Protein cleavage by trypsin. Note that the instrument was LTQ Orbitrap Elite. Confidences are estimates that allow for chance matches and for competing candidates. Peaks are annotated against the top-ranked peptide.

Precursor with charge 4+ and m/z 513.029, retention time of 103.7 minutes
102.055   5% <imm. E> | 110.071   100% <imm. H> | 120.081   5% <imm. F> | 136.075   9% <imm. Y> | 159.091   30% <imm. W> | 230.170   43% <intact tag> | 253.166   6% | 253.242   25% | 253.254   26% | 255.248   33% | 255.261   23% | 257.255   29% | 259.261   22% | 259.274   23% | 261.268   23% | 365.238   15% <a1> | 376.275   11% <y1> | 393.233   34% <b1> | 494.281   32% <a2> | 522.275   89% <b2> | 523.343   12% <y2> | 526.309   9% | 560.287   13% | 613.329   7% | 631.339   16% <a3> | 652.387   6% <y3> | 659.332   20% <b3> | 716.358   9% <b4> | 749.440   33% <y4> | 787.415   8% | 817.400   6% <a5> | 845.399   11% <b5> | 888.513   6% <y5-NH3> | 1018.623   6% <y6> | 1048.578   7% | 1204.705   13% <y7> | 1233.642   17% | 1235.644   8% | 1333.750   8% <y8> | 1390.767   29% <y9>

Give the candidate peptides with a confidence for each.
[TMT6plex]-YEHGEWLRPEFK[TMT6plex]
Assignment confidence: 0.99